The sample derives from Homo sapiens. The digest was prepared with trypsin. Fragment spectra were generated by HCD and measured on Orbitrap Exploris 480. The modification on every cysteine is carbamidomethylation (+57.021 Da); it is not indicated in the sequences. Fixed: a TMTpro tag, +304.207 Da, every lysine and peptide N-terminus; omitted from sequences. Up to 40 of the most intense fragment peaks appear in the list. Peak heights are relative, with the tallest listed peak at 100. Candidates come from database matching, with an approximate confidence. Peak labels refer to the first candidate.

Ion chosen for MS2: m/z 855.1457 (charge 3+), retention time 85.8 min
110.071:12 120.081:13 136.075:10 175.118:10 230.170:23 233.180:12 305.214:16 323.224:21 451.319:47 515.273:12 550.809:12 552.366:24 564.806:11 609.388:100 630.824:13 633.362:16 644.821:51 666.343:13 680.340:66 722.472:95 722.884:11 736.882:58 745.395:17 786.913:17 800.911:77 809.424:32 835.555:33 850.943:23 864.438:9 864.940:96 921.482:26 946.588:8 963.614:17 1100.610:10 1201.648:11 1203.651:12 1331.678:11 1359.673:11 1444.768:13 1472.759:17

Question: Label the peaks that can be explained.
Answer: 451.319 = y1 +K | 552.366 = y2 +T | 609.388 = y3 +G | 722.472 = y4 +L | 835.555 = y5 +I | 963.614 = y6 +Q | 633.362 = b3 +GRD | 515.273 = b7^2 | 564.806 = b8^2 +V | 644.821 = b9^2 +C | 1359.673 = b10 +A | 680.340 = b10^2 | 1472.759 = b11 +L | 736.882 = b11^2 | 800.911 = b12^2 +Q | 864.940 = b13^2 +Q | 921.482 = b14^2 +I | 946.588 = y6-17 | 1331.678 = a10 | 1444.768 = a11 | 305.214 = whole tag

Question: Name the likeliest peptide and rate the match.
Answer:
1. GRDQGPNVCALQQILGTK (99%)

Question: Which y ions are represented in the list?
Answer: y1, y2, y3, y4, y5 and y6.